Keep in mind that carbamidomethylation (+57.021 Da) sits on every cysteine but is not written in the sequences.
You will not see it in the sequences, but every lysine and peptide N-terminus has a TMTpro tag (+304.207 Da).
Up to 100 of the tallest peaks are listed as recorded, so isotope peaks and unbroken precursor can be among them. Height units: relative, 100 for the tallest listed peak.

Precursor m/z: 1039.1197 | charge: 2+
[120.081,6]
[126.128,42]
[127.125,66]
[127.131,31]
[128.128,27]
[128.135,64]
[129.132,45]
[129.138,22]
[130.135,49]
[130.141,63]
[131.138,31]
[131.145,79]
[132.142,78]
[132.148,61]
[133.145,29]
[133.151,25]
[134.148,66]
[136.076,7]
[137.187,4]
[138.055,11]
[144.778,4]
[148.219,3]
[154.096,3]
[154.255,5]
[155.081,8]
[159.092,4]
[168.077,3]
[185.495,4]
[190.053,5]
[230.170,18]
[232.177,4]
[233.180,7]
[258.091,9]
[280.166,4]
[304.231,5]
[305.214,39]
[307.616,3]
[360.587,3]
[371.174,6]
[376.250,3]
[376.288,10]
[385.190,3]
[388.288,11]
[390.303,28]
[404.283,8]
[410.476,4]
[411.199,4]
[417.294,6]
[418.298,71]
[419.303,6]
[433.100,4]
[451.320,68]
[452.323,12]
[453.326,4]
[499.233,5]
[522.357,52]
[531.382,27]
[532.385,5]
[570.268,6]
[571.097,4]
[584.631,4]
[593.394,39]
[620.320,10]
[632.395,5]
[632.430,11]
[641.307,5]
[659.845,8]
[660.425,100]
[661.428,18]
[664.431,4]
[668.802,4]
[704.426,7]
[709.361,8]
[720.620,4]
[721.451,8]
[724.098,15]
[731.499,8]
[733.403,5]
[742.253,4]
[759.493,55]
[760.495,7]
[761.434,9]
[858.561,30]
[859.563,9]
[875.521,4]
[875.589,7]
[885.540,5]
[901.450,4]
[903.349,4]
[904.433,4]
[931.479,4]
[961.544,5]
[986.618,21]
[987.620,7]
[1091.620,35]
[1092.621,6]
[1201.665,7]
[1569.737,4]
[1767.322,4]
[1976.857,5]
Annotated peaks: {"451.320": "y1 +K", "522.357": "y2 +A", "593.394": "y3 +A", "721.451": "y4 +Q", "1091.620": "y7 +PCL", "418.298": "b1 +L", "531.382": "b2 +L", "660.425": "b3 +E", "759.493": "b4 +V", "858.561": "b5 +V", "986.618": "b6 +Q", "704.426": "y4-17", "390.303": "a1", "632.430": "a3", "731.499": "a4", "258.091": "internal PC", "371.174": "internal PCL", "499.233": "internal QPCL", "570.268": "internal PCLQA", "641.307": "internal PCLQAA", "305.214": "whole tag", "126.128": "tag reporter", "127.125": "tag reporter", "127.131": "tag reporter", "128.128": "tag reporter", "128.135": "tag reporter", "129.132": "tag reporter", "129.138": "tag reporter", "130.135": "tag reporter", "130.141": "tag reporter", "131.138": "tag reporter", "131.145": "tag reporter", "132.142": "tag reporter", "132.148": "tag reporter", "133.145": "tag reporter", "133.151": "tag reporter", "134.148": "tag reporter", "419.303": "b1 iso1", "452.323": "y1 iso1", "453.326": "y1 iso2", "532.385": "b2 iso1", "661.428": "b3 iso1", "760.495": "b4 iso1", "859.563": "b5 iso1", "987.620": "b6 iso1", "1092.621": "y7 iso1"}
Match: LLEVVQPCLQAAK
P(correct): 0.99
Modifications: only the fixed ones | Calculated mass: 2076.2262 Da | Share of listed intensity explained: 83% | Backbone bonds with an ion: 10 of 12 | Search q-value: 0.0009 | Precursor neutral mass: 2076.225 Da | Residues whose order the peaks leave open: P7-L9

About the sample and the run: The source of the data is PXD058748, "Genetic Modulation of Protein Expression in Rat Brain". Sample organism: Rattus norvegicus. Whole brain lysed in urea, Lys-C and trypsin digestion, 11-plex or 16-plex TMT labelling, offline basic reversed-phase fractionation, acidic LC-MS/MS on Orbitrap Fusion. Sample details: material: whole brain. Enzyme used for proteolysis: trypsin. These are HCD spectra acquired on Orbitrap Fusion.